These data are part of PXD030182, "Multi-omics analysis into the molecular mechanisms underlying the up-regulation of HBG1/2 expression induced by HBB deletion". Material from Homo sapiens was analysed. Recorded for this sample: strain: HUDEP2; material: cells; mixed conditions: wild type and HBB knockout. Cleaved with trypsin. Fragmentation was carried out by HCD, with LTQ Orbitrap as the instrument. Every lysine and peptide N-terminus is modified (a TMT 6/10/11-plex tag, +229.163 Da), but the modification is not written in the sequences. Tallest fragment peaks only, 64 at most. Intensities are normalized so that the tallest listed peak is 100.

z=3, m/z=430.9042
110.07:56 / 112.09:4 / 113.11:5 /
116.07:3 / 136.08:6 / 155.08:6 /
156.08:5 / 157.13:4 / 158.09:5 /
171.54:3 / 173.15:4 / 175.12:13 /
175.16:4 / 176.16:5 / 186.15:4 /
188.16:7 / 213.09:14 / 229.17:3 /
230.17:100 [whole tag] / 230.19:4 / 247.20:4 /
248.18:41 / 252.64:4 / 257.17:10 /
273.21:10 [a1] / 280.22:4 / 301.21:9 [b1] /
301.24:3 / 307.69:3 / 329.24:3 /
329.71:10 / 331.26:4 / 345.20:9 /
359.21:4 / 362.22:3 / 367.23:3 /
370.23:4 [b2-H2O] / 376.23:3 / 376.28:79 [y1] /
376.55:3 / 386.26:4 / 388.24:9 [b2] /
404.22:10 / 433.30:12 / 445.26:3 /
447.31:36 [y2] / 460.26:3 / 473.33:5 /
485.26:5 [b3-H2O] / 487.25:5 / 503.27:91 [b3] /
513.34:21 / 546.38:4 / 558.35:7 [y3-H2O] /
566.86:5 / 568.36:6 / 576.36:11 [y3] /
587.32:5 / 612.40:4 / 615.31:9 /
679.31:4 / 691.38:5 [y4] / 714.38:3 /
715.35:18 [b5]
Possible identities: {"ASDPDEAK": "99%"}
Modified residues: only the fixed ones; Calculated mass: 1289.6869 Da; Precursor mass error: +3.0 ppm; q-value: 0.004; Organism: Homo sapiens; Observed mass: 1289.691 Da; Order not fixed by the main ion series: none